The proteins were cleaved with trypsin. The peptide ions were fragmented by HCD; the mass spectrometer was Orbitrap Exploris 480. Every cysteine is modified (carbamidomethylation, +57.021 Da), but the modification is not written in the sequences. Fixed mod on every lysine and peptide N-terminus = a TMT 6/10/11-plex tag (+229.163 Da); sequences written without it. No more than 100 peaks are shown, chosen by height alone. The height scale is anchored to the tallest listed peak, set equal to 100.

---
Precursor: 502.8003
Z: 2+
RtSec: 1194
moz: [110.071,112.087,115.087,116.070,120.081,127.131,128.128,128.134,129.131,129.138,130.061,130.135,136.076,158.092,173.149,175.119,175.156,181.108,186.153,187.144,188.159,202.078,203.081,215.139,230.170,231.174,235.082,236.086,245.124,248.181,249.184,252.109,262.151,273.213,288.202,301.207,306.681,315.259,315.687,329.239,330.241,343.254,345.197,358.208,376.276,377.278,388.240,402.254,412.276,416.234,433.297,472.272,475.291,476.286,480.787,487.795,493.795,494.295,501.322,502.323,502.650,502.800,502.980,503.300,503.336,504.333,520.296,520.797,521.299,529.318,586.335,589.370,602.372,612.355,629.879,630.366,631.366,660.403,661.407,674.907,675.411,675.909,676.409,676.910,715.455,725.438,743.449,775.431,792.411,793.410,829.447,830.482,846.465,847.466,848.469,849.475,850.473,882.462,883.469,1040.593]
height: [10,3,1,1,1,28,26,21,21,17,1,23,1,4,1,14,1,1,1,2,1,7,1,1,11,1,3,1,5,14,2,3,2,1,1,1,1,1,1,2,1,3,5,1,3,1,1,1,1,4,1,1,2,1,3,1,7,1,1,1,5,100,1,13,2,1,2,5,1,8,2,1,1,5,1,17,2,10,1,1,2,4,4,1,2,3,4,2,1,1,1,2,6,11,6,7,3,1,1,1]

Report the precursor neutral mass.
Mass (neutral) 1003.586 Da, computed as (m/z − 1.00728) × 2.

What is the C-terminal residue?
R (arginine).

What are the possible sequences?
1) DALTISR	0.99

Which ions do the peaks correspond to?
  502.80 precursor++
  127.13 reporter
  128.13 reporter
  130.14 reporter
  128.13 reporter
  129.13 reporter
  129.14 reporter
  630.37 b4
  175.12 y1
  503.30 precursor++ iso1
  230.17 intact tag
  660.40 y6
  529.32 b3
  493.80 precursor-H2O++
  345.20 b1
  245.12 y2-NH3
  612.36 b4-H2O
  743.45 b5
  416.23 b2
  158.09 y1-NH3
  112.09 imm(R-NH3)
  725.44 b5-H2O
  830.48 b6
  262.15 y2
  715.46 a5
  631.37 b4 iso1
  388.24 a2
  589.37 y5
  476.29 y4
  602.37 a4
  231.17 intact tag iso1
  661.41 y6 iso1
  358.21 y3-NH3
  494.30 precursor-H2O++ iso1

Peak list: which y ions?
y1, y2, y4, y5 and y6.